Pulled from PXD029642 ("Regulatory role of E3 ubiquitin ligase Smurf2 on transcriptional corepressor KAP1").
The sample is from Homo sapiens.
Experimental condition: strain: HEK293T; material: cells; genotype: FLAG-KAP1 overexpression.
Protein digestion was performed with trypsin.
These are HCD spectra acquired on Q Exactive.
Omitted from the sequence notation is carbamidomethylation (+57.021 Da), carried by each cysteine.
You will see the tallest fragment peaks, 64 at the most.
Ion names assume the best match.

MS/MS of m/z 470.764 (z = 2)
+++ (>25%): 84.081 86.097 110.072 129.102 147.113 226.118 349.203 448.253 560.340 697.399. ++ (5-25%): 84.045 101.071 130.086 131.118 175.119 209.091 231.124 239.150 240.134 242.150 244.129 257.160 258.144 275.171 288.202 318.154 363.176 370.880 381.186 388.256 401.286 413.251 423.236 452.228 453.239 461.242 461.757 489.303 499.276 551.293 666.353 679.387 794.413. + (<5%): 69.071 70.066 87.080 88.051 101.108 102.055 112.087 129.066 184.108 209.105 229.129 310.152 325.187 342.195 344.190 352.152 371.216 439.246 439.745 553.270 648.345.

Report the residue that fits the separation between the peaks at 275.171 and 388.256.
Between the peaks lies a gap of 113.085, matching leucine or isoleucine (L/I), for which the residue mass is 113.084.

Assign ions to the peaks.
147.113  y1
275.171  y2
388.256  y3
489.303  y4
560.340  y5
697.399  y6
349.203  y6²⁺
413.251  y7²⁺
244.129  b2
381.186  b3
452.228  b4
553.270  b5
666.353  b6
794.413  b7
129.102  y1-H2O
130.086  y1-NH3
257.160  y2-H2O
258.144  y2-NH3
679.387  y6-H2O
226.118  b2-H2O
363.176  b3-H2O
648.345  b6-H2O
461.757  prec-H2O²⁺
209.105  internal HA
242.150  internal LQ
310.152  internal HAT
423.236  internal HATL
84.045  imm. Q-NH3
84.081  imm. K-NH3
86.097  imm. L/I
101.071  imm. Q
101.108  imm. K
110.072  imm. H

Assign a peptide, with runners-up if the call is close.
DKHATLQK
How sure: 0.99